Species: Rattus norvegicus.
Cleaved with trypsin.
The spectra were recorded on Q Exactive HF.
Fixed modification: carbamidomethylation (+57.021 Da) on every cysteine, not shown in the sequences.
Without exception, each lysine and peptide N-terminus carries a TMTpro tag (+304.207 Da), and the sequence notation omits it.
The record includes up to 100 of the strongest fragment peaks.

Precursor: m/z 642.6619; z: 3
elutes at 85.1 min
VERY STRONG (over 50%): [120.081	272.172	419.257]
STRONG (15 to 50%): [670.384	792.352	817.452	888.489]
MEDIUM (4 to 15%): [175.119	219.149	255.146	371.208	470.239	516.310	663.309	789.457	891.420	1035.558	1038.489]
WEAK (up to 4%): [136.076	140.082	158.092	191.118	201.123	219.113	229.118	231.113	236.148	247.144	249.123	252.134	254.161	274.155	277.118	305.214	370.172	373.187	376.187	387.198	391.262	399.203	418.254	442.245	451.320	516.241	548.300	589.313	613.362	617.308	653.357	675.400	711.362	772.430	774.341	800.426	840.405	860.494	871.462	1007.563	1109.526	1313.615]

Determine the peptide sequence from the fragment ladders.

Given a precursor m/z of 642.6619 and a charge of 3+, the neutral mass equals 1924.964 Da.

y ladder, starting at 19.018 for water plus a proton, read from the C-terminus:
y1 175.119: +156.101 = R
y2 272.172: +97.053 = P
y3 387.198: +115.026 = D
y4 516.241: +129.043 = E
y5 663.309: +147.068 = F
y6 792.352: +129.043 = E
y7 891.420: +99.068 = V
y8 1038.489: +147.069 = F
y9 1109.526: +71.037 = A
y11 1313.615: +204.089 = possibly F + G
Last y -> MH+ (whole peptide): 612.36 = a gap, not read here

From a start of one proton (1.007), the b ions read from the N-terminal end:
b1 419.257: +418.250 = N with the terminal +304.21
b2 516.310: +97.053 = P
b3 613.362: +97.052 = P
b4 670.384: +57.022 = G
b5 817.452: +147.068 = F
b6 888.489: +71.037 = A
b7 1035.558: +147.069 = F

The match is NPPGFAFVEFEDPR (calculated mass 1924.964 Da).

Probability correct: 99%
Peak identities: 120.081 is imm. F; 158.092 is y1-NH3; 175.119 is y1; 191.118 is int. FA-CO; 201.123 is int. VE-CO; 219.113 is int. FA; 219.149 is int. FV-CO; 229.118 is int. VE; 247.144 is int. FV; 249.123 is int. EF-CO; 252.134 is int. PPG; 254.161 is y2-H2O; 255.146 is y2-NH3; 272.172 is y2; 277.118 is int. EF; 305.214 is intact tag; 370.172 is y3-NH3; 373.187 is int. PGFA; 376.187 is int. FVE; 387.198 is y3; 391.262 is a1; 399.203 is int. PPGF; 419.257 is b1; 470.239 is int. PPGFA; 516.241 is y4; 516.310 is b2; 613.362 is b3; 617.308 is int. PPGFAF; 653.357 is b4-NH3; 663.309 is y5; 670.384 is b4; 774.341 is y6-H2O; 789.457 is a5; 792.352 is y6; 800.426 is b5-NH3; 817.452 is b5; 860.494 is a6; 871.462 is b6-NH3; 888.489 is b6; 891.420 is y7; 1007.563 is a7; 1035.558 is b7; 1038.489 is y8; 1109.526 is y9; 1313.615 is y11